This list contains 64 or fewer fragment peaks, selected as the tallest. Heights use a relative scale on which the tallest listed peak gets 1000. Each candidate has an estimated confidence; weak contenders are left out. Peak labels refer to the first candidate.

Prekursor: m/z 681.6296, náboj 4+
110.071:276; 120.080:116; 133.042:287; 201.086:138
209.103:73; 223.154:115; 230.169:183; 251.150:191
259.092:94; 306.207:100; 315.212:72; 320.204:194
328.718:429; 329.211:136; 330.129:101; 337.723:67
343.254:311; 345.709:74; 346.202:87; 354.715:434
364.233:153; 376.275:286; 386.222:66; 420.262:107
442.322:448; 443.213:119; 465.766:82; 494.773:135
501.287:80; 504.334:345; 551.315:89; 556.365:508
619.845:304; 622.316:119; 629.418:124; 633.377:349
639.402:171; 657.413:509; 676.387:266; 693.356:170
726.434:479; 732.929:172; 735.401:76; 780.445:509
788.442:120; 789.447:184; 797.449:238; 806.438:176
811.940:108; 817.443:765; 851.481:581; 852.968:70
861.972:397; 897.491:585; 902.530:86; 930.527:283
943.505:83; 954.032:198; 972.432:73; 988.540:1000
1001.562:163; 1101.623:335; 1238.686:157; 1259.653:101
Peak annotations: 376.275 y_1 +K[TMT6plex], 504.334 y_2 +Q, 633.377 y_3 +E, 780.445 y_4 +F, 851.481 y_5 +A, 988.540 y_6 +H, 494.773 y_6++, 1101.623 y_7 +I, 551.315 y_7++, 1238.686 y_8 +H, 619.845 y_8++, 676.387 y_9++ +L, 732.929 y_10++ +L, 797.449 y_11++ +E, 861.972 y_12++ +E, 897.491 y_13++ +A, 954.032 y_14++ +L, 343.254 b_1 +[TMT6plex]-L, 442.322 b_2 +V, 556.365 b_3 +N, 657.413 b_4 +T, 817.443 b_5 +C[Carbamidomethyl], 930.527 b_6 +L, 1001.562 b_7 +A, 1259.653 b_9 +EE, 811.940 b_12++ +LLH, 788.442 y_11-H2O++, 852.968 y_12-H2O++, 639.402 b_4-H2O, 629.418 a_4, 789.447 a_5, 902.530 a_6, 201.086 int AE, 209.103 int HA, 223.154 int LH-CO, 251.150 int LH, 259.092 int EE, 330.129 int AEE, 364.233 int LLH, 443.213 int LAEE, 110.071 Imm-H, 120.080 Imm-F, 133.042 Imm-C(cam), 230.169 tag ion
Call: [TMT6plex]-LVNTC[Carbamidomethyl]LAEELLHIHAFEQK[TMT6plex]
Probability correct: 99%
Error: +0.4 ppm; Explained intensity: 79%; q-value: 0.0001; Protein: BolA family member 2 (BOLA2, A0ABI7ZX86)

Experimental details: The biological source of the sample is Felis catus. The protease here was trypsin. Spectra were acquired on Orbitrap Fusion Lumos.